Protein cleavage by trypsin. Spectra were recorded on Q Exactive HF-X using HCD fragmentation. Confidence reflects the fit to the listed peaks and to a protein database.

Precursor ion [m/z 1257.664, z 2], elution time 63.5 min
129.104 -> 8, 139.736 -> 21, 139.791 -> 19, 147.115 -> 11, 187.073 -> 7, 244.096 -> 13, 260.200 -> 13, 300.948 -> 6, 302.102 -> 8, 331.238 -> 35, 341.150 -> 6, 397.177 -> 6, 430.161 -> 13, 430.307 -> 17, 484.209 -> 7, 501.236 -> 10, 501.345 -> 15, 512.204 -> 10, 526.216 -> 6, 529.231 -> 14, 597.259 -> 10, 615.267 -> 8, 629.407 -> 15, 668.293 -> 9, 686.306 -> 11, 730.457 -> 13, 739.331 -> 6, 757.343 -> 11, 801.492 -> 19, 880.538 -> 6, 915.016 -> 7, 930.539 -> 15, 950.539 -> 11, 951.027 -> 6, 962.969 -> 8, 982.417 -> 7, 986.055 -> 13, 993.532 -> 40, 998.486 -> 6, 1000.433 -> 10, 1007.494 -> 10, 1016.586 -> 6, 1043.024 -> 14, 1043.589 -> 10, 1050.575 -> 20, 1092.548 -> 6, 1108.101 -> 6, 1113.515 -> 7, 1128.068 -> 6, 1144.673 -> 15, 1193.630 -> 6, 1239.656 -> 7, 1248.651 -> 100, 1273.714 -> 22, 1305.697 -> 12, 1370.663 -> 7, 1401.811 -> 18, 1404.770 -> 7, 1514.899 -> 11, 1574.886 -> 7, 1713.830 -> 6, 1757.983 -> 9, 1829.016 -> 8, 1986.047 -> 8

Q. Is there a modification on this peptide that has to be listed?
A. No, none.

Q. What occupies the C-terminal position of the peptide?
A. It is lysine (K).

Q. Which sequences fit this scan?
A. EGLDEAAANELKETLEATGAAVALK
How sure: confident

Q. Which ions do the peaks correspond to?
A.
129.104,y1-H2O
147.115,y1
187.073,b2
244.096,NE internal
260.200,y2
331.238,y3
397.177,b4-H2O
430.307,y4
501.345,y5
526.216,b5-H2O
597.259,b6-H2O
615.267,b6
629.407,y7
668.293,b7-H2O
686.306,b7
730.457,y8
739.331,b8-H2O
757.343,b8
801.492,y9
915.016,y18^2+
930.539,y10
950.539,y19^2+
962.969,b19-H2O^2+
982.417,b10-H2O
986.055,y20^2+
998.486,b20-H2O^2+
1000.433,b10
1007.494,b20^2+
1043.024,b21^2+
1050.575,y21^2+
1092.548,b22^2+
1108.101,y22^2+
1113.515,b11
1128.068,b23^2+
1144.673,y12
1248.651,precursor-H2O^2+
1273.714,y13
1370.663,b13
1401.811,y14
1514.899,y15
1713.830,b16
1757.983,y17
1829.016,y18

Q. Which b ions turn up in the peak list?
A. b2, b6, b7, b8, b10, b11, b13, b16, b20, b21, b22 and b23.

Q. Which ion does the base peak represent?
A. The peak at m/z 1248.651 is the ion precursor-H2O^2+, which here means the whole peptide after loss of water.

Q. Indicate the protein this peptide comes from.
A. Large ribosomal subunit protein bL12 (rplL, A0AB35G103, Leuconostoc gelidum), residues 97 to 121.

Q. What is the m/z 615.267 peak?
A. The peak at m/z 615.267 is b6: the first 6 residues (EGLDEA), charge 1+.